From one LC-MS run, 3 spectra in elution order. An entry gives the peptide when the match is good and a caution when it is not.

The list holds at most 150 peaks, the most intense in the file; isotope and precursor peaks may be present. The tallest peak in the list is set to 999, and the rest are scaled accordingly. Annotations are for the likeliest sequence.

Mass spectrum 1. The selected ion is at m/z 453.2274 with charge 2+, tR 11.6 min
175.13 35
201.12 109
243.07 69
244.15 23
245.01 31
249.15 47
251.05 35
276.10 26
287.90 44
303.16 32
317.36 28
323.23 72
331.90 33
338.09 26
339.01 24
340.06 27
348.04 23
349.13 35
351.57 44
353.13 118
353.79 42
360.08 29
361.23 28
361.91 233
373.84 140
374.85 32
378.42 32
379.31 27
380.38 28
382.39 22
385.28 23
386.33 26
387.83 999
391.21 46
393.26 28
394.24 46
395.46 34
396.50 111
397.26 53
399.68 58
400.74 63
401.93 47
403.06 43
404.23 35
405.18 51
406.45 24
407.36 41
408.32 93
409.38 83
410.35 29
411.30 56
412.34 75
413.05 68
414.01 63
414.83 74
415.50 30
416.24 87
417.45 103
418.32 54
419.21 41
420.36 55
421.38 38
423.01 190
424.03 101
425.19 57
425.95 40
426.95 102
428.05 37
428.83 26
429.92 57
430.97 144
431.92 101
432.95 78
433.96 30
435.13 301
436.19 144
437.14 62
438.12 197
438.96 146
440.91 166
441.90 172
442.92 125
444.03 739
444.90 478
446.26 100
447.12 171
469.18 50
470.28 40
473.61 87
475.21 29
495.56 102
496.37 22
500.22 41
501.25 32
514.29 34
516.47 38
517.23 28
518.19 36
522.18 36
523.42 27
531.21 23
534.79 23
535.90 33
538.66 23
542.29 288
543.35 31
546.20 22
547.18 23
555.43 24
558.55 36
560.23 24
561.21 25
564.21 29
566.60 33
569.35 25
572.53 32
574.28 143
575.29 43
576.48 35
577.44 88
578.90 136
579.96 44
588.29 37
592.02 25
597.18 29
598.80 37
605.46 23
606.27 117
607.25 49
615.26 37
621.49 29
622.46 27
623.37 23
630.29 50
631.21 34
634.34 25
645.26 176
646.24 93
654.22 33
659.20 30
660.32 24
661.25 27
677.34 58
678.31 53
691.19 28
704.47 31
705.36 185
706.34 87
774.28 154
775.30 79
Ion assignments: y5+ 606.27 | y6+ 705.36 | y6++ 353.13 | b2+ 201.12 | b5+ 574.28 | b6+ 645.26 | b7+ 774.28 | b7++ 387.83 | parent-H2O++ 444.03 | b5+ isotope 575.29 | y5+ isotope 607.25 | b6+ isotope 646.24 | y6+ isotope 706.34 | b7+ isotope 775.30
Peptide matches:
  AEVHHAEL, probability 95%
Elemental formula: C39H60N12O13; Bond coverage: 5 of 7; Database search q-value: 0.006; Organism: Mus musculus

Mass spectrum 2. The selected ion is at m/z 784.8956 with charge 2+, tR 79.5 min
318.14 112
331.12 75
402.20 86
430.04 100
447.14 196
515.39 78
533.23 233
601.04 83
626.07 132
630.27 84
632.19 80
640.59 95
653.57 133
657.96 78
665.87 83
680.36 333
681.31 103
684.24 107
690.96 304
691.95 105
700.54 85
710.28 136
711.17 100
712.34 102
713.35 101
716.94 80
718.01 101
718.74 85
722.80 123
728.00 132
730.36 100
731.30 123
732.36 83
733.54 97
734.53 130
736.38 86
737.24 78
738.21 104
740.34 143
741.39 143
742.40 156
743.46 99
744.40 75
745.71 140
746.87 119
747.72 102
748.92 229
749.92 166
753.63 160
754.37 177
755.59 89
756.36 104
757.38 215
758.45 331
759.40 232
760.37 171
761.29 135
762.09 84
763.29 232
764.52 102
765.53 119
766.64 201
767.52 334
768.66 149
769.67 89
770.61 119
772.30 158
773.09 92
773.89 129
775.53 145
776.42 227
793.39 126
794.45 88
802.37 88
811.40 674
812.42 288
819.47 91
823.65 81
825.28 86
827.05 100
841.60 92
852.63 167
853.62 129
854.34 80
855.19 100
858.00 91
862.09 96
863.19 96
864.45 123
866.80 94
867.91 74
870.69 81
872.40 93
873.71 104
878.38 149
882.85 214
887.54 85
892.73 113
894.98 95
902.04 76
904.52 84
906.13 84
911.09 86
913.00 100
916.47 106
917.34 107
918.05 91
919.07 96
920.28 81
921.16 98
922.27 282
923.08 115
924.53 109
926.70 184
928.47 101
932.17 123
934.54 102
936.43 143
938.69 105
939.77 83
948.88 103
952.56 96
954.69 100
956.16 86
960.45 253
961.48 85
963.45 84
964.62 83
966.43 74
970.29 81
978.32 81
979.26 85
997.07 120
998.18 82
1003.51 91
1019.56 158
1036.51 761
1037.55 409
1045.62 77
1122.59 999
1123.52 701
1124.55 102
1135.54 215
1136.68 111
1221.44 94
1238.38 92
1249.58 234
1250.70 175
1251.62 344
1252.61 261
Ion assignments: y3+ 331.12 | y4+ 402.20 | y6+ 680.36 | y7+ 793.39 | y9+ 1036.51 | y10+ 1135.54 | y11+ 1249.58 | y12++ 690.96 | b6-NH3+ 630.27 | b8-NH3+ 872.40 | b5+ or y5+ 533.23 | y6+ isotope 681.31 | y9+ isotope 1037.55 | y10+ isotope 1136.68 | y11+ isotope 1250.70
Peptide matches:
  TSMNVNEIFMAIAK, probability 85%
  TAM[+15.9949]NVNEIFMAIAK, probability 10%
The evidence is split between these peptides.
Elemental formula: C68H113N17O21S2; Bond coverage: 8 of 13; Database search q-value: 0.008; Organism: Mus musculus

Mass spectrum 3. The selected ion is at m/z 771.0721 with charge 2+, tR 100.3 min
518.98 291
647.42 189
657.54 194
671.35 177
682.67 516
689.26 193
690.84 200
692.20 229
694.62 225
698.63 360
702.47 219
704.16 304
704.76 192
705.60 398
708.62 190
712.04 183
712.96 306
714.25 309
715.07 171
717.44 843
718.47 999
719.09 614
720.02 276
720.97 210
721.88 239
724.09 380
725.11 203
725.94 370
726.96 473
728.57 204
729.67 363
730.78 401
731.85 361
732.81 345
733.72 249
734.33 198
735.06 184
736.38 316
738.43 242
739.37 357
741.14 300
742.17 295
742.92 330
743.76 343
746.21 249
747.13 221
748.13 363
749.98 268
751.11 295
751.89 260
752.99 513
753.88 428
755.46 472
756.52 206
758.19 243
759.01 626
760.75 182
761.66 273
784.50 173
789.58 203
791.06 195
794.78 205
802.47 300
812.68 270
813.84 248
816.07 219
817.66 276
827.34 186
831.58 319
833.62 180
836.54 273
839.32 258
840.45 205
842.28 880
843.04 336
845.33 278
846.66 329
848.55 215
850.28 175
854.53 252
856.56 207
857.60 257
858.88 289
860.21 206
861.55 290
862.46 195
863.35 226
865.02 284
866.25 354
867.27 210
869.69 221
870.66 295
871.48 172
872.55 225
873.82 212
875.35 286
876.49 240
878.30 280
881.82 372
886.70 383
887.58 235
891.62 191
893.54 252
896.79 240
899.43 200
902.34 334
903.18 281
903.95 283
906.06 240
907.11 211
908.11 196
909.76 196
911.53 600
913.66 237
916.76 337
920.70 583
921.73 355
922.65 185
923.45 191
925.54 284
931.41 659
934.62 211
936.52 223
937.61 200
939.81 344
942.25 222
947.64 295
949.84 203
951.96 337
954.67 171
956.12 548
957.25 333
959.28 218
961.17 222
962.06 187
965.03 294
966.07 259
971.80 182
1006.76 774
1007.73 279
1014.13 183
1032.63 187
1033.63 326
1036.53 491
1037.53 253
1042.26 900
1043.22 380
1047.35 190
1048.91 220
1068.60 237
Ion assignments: no ion series assigned
Peptide matches: unassigned

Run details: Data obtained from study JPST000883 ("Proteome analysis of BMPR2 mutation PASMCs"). Organism: Mus musculus. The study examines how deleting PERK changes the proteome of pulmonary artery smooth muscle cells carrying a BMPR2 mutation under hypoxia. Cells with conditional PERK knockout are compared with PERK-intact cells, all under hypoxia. Recorded for this sample: material: pulmonary artery smooth muscle cells; genotype: BMPR2 mutant, PERK conditional knockout; treatment: hypoxia. The protein sample was treated with trypsin for digestion. The peptides were measured on Orbitrap Fusion ETD. Expect fragment mass errors of up to 0.5 m/z.